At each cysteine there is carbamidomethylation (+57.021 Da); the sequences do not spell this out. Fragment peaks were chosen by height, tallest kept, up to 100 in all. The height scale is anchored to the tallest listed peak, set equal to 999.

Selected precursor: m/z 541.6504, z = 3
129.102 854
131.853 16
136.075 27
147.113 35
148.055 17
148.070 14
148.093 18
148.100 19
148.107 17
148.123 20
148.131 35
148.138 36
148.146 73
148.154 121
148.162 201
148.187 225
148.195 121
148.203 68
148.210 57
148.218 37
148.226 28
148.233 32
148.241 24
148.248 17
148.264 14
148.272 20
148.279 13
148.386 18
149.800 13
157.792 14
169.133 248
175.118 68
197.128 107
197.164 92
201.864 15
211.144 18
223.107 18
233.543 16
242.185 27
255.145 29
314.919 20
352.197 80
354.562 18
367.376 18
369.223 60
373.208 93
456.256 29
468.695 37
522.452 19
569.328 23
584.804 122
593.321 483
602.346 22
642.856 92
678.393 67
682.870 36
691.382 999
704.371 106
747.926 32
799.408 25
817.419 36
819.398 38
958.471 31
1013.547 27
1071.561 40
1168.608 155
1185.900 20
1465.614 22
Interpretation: KIPVPLRDFTSPPR
Posterior probability: 99%
PTMs: none | Calculated monoisotopic mass: 1621.9304 Da | Precursor mass error: -0.6 ppm | Cleavages seen: 9 of 13 | Observed mass: 1621.929 Da
Fragment assignments: PV-CO internal at 169.133; y1 at 175.118; PV internal at 197.128; b4-NH3++ at 211.144; b2 at 242.185; y2-NH3 at 255.145; y3-NH3 at 352.197; y3 at 369.223; y4 at 456.256; y10-NH3++ at 584.804; y10++ at 593.321; y11++ at 642.856; PVPLRD internal at 678.393; y12-NH3++ at 682.870; y12++ at 691.382; y6 at 704.371; y13++ at 747.926; y7 at 819.398; y8-NH3 at 958.471; y9-NH3 at 1071.561; y10-NH3 at 1168.608

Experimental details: Digested with trypsin. Mass spectrometer: Orbitrap Fusion.